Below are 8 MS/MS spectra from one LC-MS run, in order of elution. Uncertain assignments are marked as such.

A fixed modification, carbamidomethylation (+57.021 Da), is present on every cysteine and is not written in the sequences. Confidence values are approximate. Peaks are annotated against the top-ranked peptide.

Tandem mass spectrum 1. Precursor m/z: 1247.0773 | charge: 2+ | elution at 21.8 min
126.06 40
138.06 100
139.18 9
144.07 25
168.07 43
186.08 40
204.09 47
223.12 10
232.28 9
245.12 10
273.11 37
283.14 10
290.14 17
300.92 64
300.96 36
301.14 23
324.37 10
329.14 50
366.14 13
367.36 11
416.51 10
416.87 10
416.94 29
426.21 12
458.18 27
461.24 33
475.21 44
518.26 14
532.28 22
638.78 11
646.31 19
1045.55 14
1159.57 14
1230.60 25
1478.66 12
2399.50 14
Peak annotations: -
Rank 1: unassigned

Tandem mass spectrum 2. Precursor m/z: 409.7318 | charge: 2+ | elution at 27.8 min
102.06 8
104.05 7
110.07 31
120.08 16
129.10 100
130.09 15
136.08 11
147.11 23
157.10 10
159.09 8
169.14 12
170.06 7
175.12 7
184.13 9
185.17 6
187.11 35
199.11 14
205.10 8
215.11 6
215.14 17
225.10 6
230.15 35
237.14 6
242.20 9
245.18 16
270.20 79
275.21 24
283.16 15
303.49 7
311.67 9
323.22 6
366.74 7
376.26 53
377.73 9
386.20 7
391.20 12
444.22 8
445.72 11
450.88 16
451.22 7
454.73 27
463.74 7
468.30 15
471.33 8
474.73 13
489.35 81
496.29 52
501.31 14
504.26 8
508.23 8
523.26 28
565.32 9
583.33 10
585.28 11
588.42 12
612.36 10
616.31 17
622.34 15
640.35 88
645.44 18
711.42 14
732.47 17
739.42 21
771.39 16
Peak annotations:
ion	m/z
M immonium	104.05
y(1)-NH3	130.09
y(1)	147.11
y(5)	501.31
Rank 1: M(ox)AVPTGVK
Confidence in the match: less likely

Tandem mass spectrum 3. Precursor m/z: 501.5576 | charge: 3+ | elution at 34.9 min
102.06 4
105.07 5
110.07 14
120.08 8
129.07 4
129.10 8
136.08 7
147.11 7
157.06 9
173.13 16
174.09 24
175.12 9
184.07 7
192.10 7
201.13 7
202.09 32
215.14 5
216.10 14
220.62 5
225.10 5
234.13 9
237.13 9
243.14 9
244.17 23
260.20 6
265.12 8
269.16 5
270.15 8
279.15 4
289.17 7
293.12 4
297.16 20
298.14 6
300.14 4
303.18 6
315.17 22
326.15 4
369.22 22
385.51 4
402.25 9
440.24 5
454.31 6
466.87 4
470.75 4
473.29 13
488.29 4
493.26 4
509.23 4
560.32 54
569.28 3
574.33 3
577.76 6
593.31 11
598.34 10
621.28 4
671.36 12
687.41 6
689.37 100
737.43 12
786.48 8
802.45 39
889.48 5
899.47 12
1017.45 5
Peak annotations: -
Rank 1: unknown

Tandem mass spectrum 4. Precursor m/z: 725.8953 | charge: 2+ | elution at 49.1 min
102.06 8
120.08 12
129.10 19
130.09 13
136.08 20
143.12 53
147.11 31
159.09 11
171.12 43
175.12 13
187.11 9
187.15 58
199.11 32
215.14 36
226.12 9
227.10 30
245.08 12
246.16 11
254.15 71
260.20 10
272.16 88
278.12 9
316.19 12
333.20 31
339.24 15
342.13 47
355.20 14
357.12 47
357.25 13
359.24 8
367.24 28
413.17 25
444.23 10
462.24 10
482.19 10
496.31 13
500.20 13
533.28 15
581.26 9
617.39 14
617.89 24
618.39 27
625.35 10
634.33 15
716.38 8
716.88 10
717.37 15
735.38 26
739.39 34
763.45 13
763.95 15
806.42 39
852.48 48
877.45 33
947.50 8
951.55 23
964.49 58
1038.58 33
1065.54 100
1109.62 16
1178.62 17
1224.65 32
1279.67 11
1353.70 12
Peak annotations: -
Rank 1: no confident match

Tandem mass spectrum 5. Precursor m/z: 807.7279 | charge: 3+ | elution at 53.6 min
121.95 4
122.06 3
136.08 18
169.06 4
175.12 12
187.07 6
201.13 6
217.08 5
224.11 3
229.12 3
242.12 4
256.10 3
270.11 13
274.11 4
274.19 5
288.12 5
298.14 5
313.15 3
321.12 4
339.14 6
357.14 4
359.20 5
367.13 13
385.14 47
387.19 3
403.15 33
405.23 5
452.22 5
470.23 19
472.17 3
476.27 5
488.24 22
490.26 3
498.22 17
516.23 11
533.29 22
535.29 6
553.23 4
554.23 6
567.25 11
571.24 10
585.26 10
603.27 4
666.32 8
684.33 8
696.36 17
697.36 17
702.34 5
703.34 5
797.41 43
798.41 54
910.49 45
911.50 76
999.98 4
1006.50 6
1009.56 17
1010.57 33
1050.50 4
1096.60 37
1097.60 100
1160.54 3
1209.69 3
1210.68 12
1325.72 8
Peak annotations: -
Rank 1: not identified

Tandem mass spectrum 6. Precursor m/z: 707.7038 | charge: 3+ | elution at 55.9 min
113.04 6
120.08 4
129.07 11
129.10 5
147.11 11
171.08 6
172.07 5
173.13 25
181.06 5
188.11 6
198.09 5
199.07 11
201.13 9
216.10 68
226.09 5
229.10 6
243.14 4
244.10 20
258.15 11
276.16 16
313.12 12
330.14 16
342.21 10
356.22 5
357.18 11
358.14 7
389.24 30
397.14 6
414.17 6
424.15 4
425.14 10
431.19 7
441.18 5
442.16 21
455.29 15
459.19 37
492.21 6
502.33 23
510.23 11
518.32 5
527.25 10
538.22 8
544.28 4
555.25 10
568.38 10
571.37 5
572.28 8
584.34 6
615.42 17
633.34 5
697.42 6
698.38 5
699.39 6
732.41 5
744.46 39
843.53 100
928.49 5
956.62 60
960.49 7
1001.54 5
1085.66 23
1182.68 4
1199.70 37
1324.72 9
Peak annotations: -
Rank 1: unknown

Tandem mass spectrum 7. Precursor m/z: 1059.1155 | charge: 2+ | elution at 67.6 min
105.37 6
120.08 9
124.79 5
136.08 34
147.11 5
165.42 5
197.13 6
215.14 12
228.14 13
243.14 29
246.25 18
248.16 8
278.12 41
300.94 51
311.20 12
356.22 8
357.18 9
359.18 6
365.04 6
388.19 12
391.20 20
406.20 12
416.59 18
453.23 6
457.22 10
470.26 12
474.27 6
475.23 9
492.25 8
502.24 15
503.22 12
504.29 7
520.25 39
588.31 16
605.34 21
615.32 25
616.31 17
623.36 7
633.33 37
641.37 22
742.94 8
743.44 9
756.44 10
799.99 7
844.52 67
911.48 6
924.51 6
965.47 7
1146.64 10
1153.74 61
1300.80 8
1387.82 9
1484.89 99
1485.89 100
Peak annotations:
ion	m/z
F immonium	120.08
Y immonium	136.08
y(1)	147.11
internal VP	197.13
a(2)	215.14
internal NL	228.14
b(2)	243.14
y(2)	248.16
internal YN	278.12
b(3)-H2O	388.19
internal LYN	391.20
b(3)	406.20
b(4)-H2O	502.24
b(4)-NH3	503.22
internal LYNL	504.29
b(4)	520.25
a(5)	605.34
b(5)-H2O	615.32
b(5)-NH3	616.31
b(5)	633.33
internal PSFPLV	641.37
y(14)(2+)	742.94
y(8)	844.52
y(11)	1153.74
y(12)	1300.80
y(13)	1387.82
y(14)	1484.89
y(14) isotope	1485.89
Rank 1: ELYNLPSFPLVPITSVVTK
Confidence in the match: almost certain

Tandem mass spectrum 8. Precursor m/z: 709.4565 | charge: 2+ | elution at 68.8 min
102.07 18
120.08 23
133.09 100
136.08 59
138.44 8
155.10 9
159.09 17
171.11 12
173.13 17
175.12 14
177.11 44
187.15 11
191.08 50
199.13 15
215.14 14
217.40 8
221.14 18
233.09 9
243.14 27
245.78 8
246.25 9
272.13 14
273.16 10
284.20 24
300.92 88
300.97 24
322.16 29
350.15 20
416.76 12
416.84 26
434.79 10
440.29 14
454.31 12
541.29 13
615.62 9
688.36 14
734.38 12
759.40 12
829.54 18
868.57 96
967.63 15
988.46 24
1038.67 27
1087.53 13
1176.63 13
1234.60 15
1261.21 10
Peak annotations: -
Rank 1: no confident match

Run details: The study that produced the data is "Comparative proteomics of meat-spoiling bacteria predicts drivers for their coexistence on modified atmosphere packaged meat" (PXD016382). Experimental condition: material: bacterial cells; medium: meat simulation medium; time: exponential growth phase. The digesting enzyme was trypsin. Which instrument and fragmentation? Q Exactive HF-X and HCD.